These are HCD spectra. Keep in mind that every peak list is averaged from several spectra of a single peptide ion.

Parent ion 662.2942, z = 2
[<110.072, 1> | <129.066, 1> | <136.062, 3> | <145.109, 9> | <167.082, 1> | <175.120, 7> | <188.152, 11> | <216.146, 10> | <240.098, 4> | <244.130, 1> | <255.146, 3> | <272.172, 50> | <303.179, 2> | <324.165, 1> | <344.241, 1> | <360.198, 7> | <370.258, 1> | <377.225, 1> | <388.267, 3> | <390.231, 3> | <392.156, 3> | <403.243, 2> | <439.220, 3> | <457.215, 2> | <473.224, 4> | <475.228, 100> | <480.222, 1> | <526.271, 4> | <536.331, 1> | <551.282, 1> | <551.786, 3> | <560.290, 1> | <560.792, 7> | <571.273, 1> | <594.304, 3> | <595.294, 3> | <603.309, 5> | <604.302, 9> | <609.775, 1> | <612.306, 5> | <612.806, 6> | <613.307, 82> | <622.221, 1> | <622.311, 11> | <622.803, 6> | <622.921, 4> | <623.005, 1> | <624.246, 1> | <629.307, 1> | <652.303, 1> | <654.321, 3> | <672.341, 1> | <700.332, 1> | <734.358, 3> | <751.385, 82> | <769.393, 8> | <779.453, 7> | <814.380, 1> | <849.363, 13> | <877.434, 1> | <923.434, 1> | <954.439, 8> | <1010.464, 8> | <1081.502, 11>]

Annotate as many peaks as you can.
y1+ +R = 175.120, y2+ +P = 272.172, y6+ = 624.246, y9+ +PGA = 849.363, b1+ +(itraq4)-A = 216.146, b2+ +S = 303.179, b3+ +G = 360.198, b4+ +D = 475.228, b6+ +PG = 629.307, b7+ +A = 700.332, b9+ +GG = 814.380, y2-NH3+ = 255.146, y6-H3PO4+ = 526.271, y9-H3PO4+ = 751.385, y11-H3PO4+ = 923.434, y12-H3PO4+ = 1010.464, b4-H2O+ = 457.215, b11-H3PO4+ = 954.439, a1+ = 188.152, a7+ = 672.341, p-H3PO4++ = 613.307, internal GA = 129.066, whole tag = 145.109

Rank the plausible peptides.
{"(itraq4)-ASGDPGAGGAS(ph)PR": 0.99}

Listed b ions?
b1, b2, b3, b4, b6, b7 and b9.